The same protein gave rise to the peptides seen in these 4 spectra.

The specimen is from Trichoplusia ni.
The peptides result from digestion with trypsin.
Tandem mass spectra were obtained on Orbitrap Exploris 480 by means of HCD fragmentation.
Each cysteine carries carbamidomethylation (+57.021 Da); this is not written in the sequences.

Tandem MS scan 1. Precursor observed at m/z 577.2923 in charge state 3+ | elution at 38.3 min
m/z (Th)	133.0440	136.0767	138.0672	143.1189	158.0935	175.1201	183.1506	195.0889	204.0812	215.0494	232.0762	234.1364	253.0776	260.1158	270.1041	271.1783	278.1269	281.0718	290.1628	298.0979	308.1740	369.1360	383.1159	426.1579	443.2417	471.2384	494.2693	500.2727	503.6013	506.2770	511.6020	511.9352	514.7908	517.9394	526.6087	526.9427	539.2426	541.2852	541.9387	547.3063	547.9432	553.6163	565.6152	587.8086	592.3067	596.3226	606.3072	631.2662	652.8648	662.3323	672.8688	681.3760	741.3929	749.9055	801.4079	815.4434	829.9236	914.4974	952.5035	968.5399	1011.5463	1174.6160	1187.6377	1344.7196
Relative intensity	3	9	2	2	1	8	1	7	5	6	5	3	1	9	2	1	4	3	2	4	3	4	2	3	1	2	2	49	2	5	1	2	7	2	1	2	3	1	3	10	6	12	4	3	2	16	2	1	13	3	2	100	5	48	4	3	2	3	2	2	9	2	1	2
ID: ACHGIYPLRDVCIR (99%)
Ions assigned: 133.0440 C(cam) immonium, 136.0767 Y immonium, 158.0935 y1-NH3, 175.1201 y1, 195.0889 internal HG, 204.0812 a2, 232.0762 b2, 270.1041 internal CH-CO, 271.1783 y2-NH3, 298.0979 internal CH, 308.1740 internal HGI, 369.1360 b3, 426.1579 b4, 471.2384 internal HGIY, 500.2727 y12^3, 506.2770 y8-NH3^2, 514.7908 y8^2, 539.2426 b5, 547.3063 y4, 553.6163 y13^3, 587.8086 y9-NH3^2, 596.3226 y9^2, 652.8648 y10^2, 662.3323 y5, 672.8688 y11-NH3^2, 681.3760 y11^2, 741.3929 y12-NH3^2, 749.9055 y12^2, 801.4079 y6-NH3, 829.9236 y13^2, 914.4974 y7-NH3, 1011.5463 y8-NH3, 1174.6160 y9-NH3, 1344.7196 y11-NH3

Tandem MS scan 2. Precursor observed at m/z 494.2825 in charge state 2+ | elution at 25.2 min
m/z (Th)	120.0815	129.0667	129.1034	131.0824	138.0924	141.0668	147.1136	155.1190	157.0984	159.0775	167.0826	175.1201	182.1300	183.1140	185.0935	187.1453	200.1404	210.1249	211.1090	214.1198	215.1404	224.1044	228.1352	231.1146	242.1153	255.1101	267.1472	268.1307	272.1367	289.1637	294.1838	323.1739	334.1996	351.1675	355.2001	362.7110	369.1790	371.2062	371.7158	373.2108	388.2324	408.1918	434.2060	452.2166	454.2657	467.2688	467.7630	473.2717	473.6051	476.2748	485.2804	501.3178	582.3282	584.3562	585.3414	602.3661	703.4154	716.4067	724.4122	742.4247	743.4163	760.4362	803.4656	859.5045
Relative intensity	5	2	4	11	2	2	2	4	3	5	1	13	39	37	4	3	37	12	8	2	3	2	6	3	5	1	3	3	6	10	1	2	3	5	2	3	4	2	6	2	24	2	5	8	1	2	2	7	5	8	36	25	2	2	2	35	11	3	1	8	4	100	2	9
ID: QVGTTLVNR (99%)
Ions assigned: 129.1034 internal VG-CO, 131.0824 internal GT-CO, 141.0668 internal GT-H2O, 157.0984 internal VG, 159.0775 internal GT, 175.1201 y1, 187.1453 internal TL-CO, 200.1404 a2, 210.1249 b2-H2O, 211.1090 b2-NH3, 214.1198 internal VN, 215.1404 internal TL, 228.1352 b2, 267.1472 b3-H2O, 268.1307 b3-NH3, 272.1367 y2-NH3, 289.1637 y2, 369.1790 b4-NH3, 371.2062 y3-NH3, 371.7158 y7-H2O^2, 373.2108 internal GTTL, 388.2324 y3, 485.2804 precursor-H2O^2, 501.3178 y4, 582.3282 b6-H2O, 584.3562 y5-H2O, 585.3414 y5-NH3, 602.3661 y5, 703.4154 y6, 742.4247 y7-H2O, 743.4163 y7-NH3, 760.4362 y7, 859.5045 y8

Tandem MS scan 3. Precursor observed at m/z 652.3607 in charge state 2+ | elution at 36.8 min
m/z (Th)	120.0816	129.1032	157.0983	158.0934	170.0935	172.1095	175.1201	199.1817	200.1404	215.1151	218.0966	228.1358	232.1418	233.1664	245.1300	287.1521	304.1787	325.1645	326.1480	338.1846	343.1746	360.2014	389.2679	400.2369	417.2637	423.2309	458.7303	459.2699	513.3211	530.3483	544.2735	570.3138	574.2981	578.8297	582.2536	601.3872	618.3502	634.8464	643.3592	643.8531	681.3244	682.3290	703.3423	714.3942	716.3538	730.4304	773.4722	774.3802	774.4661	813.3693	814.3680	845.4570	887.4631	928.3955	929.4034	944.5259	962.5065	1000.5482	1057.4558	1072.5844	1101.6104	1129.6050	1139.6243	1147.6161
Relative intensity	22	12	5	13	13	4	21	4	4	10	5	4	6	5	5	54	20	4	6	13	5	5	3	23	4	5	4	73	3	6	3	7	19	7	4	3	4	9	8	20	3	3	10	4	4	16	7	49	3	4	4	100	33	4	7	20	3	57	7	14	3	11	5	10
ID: FRLIAEDVQGR (99%)
Ions assigned: 120.0816 F immonium, 158.0934 y1-NH3, 175.1201 y1, 200.1404 internal VQ-CO, 215.1151 y2-NH3, 228.1358 internal VQ, 232.1418 y2, 287.1521 b2-NH3, 304.1787 b2, 343.1746 y3-NH3, 360.2014 y3, 389.2679 a3, 400.2369 b3-NH3, 417.2637 b3, 423.2309 b7^2, 459.2699 y4, 513.3211 b4-NH3, 530.3483 b4, 570.3138 y10-NH3^2, 574.2981 y5, 578.8297 y10^2, 601.3872 b5, 643.3592 precursor-H2O^2, 643.8531 precursor-NH3^2, 703.3423 y6, 730.4304 b6, 774.3802 y7, 845.4570 b7, 887.4631 y8, 944.5259 b8, 1000.5482 y9, 1072.5844 b9, 1101.6104 a10, 1129.6050 b10, 1139.6243 y10-NH3

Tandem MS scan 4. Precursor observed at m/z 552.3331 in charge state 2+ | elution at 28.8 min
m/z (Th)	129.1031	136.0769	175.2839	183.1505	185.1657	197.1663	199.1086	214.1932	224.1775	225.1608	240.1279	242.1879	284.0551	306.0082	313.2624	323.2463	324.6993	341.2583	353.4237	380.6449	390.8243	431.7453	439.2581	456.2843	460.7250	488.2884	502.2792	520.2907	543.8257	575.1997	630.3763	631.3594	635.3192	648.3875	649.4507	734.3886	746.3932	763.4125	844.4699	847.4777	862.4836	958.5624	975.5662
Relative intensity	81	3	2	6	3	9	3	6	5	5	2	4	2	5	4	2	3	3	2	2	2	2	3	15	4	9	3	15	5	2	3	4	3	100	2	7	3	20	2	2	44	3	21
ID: KIVDPFTRK (99%)
Ions assigned: 129.1031 y1-H2O, 214.1932 a2, 224.1775 b2-H2O, 225.1608 b2-NH3, 242.1879 b2, 313.2624 a3, 323.2463 b3-H2O, 324.6993 y5^2, 341.2583 b3, 431.7453 y7^2, 439.2581 b4-NH3, 456.2843 b4, 488.2884 y8^2, 502.2792 internal PFTR, 543.8257 precursor-NH3^2, 630.3763 y5-H2O, 631.3594 y5-NH3, 648.3875 y5, 746.3932 y6-NH3, 763.4125 y6, 844.4699 y7-H2O, 862.4836 y7, 975.5662 y8

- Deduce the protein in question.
  Small ribosomal subunit protein eS1 (LOC113498677, A0A7E5W2S7).

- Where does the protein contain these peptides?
  KIVDPFTRK (20-28), QVGTTLVNR (43-51), FRLIAEDVQGR (87-97), ACHGIYPLRDVCIR (203-216).

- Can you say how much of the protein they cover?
  Covered: 43 of 264 residues = 16%.